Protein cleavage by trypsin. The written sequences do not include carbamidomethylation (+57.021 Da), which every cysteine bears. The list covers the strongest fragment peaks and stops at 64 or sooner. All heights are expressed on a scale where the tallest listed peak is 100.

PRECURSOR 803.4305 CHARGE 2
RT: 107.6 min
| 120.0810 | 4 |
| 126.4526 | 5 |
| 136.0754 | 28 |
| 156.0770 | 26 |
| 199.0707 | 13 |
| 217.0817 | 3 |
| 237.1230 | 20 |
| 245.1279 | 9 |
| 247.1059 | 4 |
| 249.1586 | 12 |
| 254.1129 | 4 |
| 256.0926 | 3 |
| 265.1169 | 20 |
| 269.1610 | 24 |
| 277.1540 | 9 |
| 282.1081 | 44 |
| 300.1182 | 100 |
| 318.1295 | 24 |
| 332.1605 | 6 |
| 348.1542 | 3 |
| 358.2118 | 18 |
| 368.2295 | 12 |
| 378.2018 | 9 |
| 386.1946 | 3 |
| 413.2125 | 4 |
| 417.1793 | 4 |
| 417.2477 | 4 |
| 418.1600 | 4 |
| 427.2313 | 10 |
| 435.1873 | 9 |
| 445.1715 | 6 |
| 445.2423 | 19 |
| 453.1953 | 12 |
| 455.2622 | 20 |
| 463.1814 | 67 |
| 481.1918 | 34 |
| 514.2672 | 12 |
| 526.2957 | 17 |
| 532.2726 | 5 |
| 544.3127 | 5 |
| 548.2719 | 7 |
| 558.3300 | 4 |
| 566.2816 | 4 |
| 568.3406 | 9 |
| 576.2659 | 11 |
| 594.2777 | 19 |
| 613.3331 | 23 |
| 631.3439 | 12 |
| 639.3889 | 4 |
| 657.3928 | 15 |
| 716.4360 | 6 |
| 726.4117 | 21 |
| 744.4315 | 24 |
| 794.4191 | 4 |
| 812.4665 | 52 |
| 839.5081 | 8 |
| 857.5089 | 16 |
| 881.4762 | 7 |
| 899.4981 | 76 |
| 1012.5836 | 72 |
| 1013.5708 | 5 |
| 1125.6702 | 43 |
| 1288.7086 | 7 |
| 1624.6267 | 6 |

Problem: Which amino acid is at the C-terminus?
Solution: Histidine, H.

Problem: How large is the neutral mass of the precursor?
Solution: 1604.846 Da, calculated as (m/z − 1.00728) × 2.

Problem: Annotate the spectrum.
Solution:
156.0770	y(1)
269.1610	y(2)
368.2295	y(3)
455.2622	y(4)
568.3406	y(5)
812.4665	y(7)
899.4981	y(8)
1012.5836	y(9)
1125.6702	y(10)
217.0817	b(2)
318.1295	b(3)
481.1918	b(4)
594.2777	b(5)
199.0707	b(2)-H2O
300.1182	b(3)-H2O
463.1814	b(4)-H2O
576.2659	b(5)-H2O
453.1953	a(4)
566.2816	a(5)
794.4191	precursor-H2O²⁺
237.1230	int. TY-CO
245.1279	int. PF
247.1059	int. TY-H2O
249.1586	int. YI-CO
265.1169	int. TY
277.1540	int. YI
332.1605	int. SPF
358.2118	int. PFL
378.2018	int. TYI
445.2423	int. ISPF
544.3127	int. PFLSV
657.3928	int. PFLSVL
120.0810	immonium F
136.0754	immonium Y

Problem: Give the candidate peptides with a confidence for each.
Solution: DTTYIISPFLSVLH, probability 0.99